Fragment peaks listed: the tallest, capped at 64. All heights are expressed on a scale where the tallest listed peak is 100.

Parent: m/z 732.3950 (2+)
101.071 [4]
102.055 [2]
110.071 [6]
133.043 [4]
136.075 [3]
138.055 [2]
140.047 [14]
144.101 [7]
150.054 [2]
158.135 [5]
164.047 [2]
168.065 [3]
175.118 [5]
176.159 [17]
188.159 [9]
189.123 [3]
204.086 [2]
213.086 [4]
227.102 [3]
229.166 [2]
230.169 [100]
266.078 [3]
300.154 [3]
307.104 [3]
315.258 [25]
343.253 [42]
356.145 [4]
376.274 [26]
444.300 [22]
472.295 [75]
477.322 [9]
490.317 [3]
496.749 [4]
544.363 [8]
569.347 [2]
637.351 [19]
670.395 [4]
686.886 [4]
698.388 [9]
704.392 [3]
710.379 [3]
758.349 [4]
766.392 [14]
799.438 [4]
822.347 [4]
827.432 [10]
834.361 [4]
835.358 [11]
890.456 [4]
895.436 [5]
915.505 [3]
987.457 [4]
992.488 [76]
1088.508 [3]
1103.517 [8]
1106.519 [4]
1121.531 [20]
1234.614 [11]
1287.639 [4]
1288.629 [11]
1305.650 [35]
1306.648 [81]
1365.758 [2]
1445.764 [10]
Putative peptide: [TMT6plex]-LQ[Deamidated]PEEC[Carbamidomethyl]TK[TMT6plex] [99%]
Calculated monoisotopic mass: 1462.7743 Da; Mass error: +0.8 ppm; Backbone bonds with an ion: 7 of 7; Taxon: Nematostella vectensis
Annotation:
imm. E 102.055
imm. C(cam) 133.043
internal-Q[Deamidated]P 227.102
whole tag 230.169
a1 315.258
b1 343.253
internal-Q[Deamidated]PE 356.145
y1 376.274
a2 444.300
b2 472.295
y2 477.322
y6++ 496.749
b3 569.347
y3 637.351
a4 670.395
b4 698.388
y4 766.392
a5 799.438
b5 827.432
y5 895.436
b6 987.457
y6 992.488
b7 1088.508
y7-H2O 1103.517
y7 1121.531

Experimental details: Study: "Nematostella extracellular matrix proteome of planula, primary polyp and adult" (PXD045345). Sample origin: Nematostella vectensis. Recorded for this sample: material: decellularized mesoglea (extracellular matrix). Peptides were generated by digestion with trypsin. Instrument | Q Exactive.